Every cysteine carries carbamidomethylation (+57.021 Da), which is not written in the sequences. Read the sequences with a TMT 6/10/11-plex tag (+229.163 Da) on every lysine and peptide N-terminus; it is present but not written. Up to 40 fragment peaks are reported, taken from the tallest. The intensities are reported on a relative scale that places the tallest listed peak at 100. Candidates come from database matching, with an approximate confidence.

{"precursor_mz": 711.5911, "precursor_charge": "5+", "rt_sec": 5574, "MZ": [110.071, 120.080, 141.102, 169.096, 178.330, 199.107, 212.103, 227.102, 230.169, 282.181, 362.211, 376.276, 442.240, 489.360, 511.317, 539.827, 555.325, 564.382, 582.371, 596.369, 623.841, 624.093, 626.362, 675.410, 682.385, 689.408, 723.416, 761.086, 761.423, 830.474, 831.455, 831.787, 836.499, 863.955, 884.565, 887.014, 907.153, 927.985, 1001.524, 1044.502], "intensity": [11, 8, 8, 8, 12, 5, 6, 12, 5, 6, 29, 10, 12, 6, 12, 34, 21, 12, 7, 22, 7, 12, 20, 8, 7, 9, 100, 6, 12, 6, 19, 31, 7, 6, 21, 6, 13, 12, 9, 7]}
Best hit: VLLSLEHGLWAPNLHFHSPNPEIPALLD[Dehydrated]GR (confidence 0.35)
Precursor neutral mass: 3552.919 Da
Peak identities:
| m/z | ion |
|---|---|
| 442.240 | y4 |
| 555.325 | y5 |
| 626.362 | y6 |
| 723.416 | y7 |
| 362.211 | y7++ |
| 836.499 | y8 |
| 884.565 | b6 |
| 511.317 | b7++ |
| 539.827 | b8++ |
| 596.369 | b9++ |
| 689.408 | b10++ |
| 830.474 | b13++ |
| 887.014 | b14++ |
| 761.086 | b18+++ |
| 831.455 | b20+++ |
| 141.102 | internal AP-CO |
| 169.096 | internal AP |
| 199.107 | internal PE-CO |
| 212.103 | internal PN |
| 227.102 | internal PE |
| 282.181 | internal IPA |
| 110.071 | Imm-H |
| 120.080 | Imm-F |
| 230.169 | intact tag |
| 761.423 | b18+++ isotope |
| 831.787 | b20+++ isotope |

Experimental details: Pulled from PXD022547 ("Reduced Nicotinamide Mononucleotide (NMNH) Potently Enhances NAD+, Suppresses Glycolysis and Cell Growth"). The sample was sourced from Homo sapiens. Sample details: material: cultured cells. Enzyme: trypsin. For these measurements the instrument was Orbitrap Fusion Lumos and fragmentation was done by HCD.